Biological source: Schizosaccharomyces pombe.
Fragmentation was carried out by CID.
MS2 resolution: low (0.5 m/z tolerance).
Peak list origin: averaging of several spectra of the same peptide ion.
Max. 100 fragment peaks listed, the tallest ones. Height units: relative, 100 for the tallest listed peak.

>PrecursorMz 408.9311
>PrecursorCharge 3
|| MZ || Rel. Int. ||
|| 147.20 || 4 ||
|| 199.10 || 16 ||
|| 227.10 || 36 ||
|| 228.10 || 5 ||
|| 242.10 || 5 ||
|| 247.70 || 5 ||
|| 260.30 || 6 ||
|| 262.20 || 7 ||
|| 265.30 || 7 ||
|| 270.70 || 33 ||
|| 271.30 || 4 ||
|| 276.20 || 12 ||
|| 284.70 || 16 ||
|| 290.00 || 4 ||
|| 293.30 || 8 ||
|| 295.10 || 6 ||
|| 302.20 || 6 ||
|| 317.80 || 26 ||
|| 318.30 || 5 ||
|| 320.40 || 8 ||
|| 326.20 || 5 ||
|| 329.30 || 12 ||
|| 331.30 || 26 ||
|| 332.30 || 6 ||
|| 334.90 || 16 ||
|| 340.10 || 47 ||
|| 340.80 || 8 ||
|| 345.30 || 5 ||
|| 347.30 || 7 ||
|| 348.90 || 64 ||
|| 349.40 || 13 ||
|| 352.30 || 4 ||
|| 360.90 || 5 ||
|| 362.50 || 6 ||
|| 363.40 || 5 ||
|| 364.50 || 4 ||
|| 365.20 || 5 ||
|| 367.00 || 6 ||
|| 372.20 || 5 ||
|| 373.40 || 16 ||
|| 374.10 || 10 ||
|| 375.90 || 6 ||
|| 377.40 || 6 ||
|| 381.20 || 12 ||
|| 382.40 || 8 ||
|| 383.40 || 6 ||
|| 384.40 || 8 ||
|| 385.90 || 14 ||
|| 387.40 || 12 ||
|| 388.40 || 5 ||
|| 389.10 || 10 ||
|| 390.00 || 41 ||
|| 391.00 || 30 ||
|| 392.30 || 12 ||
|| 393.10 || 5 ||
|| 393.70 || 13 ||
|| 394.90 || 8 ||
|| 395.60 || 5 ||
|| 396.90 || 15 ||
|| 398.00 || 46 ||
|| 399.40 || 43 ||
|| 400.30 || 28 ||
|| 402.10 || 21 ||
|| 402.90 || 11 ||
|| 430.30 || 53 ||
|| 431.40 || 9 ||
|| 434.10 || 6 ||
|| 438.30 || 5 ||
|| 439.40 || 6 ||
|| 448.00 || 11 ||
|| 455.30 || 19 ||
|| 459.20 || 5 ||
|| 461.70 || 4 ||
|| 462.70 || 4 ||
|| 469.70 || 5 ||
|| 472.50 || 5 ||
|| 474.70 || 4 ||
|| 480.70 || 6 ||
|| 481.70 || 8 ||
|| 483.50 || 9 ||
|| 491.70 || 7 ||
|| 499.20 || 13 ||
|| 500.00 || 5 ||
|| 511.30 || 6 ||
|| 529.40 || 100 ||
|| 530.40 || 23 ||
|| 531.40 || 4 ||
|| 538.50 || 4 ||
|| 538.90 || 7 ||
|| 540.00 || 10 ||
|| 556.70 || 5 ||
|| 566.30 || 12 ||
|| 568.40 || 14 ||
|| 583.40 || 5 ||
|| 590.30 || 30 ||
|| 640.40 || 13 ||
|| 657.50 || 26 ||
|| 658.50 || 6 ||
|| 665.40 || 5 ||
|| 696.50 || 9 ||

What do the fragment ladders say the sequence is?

The precursor sits at m/z 408.9311 with charge 3+, so the neutral mass is 1223.771 Da.

y ions: C-terminus first, starting mass water plus a proton (19.018):
y1 147.20: +128.18 = K/Q
y2 260.30: +113.10 = L/I
y3 331.30: +71.00 = A
y4 430.30: +99.00 = V
y5 529.40: +99.10 = V
y6 657.50: +128.10 = K/Q
Spacing between the final y ion and MH+: 567.28 = residues not identified by this step

For the b series, read from the N-terminus and start from a proton (1.007):
b 455.30: +454.29 = residues not identified by this step
b 568.40: +113.10 = L/I
b 696.50: +128.10 = K/Q

So far the sequence reads {454.29}L(K/Q)VVAL(K/Q), with masses in place of the unread parts. Each L may be isoleucine.

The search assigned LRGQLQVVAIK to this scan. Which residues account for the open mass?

454.29 Da is LRGQ, whose residues add up to 454.265.
Its calculated mass is 1223.771 Da, and the precursor gives 1223.771.

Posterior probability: 99%
Labelled peaks:
y1: 147.20
y2: 260.30
y3: 331.30
y4: 430.30
y5: 529.40
y6: 657.50
y6^2+: 329.30
y7^2+: 385.90
b4: 455.30
b5: 568.40
b5^2+: 284.70
b6: 696.50
b6^2+: 348.90
b8^2+: 448.00
b9^2+: 483.50
b10^2+: 540.00
y4 isotope: 431.40
y5 isotope: 530.40
y6 isotope: 658.50